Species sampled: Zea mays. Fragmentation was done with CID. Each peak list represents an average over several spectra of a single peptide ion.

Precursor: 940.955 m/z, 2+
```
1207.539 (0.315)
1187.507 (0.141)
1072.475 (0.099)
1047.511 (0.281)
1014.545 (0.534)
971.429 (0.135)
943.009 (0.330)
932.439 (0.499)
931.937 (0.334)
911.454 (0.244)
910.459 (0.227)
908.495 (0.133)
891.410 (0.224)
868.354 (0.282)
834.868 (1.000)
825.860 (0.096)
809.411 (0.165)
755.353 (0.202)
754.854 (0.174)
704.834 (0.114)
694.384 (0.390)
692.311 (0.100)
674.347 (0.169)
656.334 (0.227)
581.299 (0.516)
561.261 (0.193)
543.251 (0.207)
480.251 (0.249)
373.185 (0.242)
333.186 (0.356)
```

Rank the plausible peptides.
  VIC(cam)TSLC(cam)HTDITFWK | firm

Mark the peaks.
y2 at 333.186, b3 at 373.185, y3 at 480.251, b5-H2O at 543.251, b5 at 561.261, y4 at 581.299, b6-H2O at 656.334, b6 at 674.347, b12-H2O^2 at 692.311, y5 at 694.384, y12^2 at 754.854, y12^2 13C at 755.353, y6 at 809.411, y13-H2O^2 at 825.860, y13^2 at 834.868, y14^2 at 891.410, y7 at 910.459, y7 13C at 911.454, precursor-H2O^2 at 931.937, precursor-NH3^2 at 932.439, b8 at 971.429, y8 at 1047.511, b9 at 1072.475, b10 at 1187.507, y9 at 1207.539

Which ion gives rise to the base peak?
The m/z 834.868 peak is y13^2, meaning the last 13 residues (CTSLCHTDITFWK), charge 2+.